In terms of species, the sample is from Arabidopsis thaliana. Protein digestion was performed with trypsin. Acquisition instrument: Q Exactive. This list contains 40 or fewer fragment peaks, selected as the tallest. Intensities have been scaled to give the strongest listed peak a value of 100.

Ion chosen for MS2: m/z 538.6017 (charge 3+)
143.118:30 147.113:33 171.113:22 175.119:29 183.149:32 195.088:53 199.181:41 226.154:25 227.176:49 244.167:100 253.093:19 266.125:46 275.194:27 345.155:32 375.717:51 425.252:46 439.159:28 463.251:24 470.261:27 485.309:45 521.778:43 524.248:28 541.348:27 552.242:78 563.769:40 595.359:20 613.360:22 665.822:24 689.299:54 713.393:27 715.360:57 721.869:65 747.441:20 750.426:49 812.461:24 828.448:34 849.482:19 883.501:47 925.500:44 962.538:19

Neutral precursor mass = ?
The m/z less the proton mass (1.00728), all multiplied by 3, is 1612.783 Da.

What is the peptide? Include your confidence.
HDDAIHPLSSAPEPK
Est. probability: 99%

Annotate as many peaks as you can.
y2 244.167; b5 552.242; y7 715.360; b6 689.299; y9 925.500; b11-H2O++ 563.769; y8 828.448; y1 147.113; b6++ 345.155; b4 439.159; a5 524.248; y4 470.261; y2-H2O 226.154; y9++ 463.251; b2 253.093

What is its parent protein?
Ribosome biogenesis protein BOP1 homolog (BOP1, F4IH25), residues 241 to 255 (not unique: other genes encoding it, 4).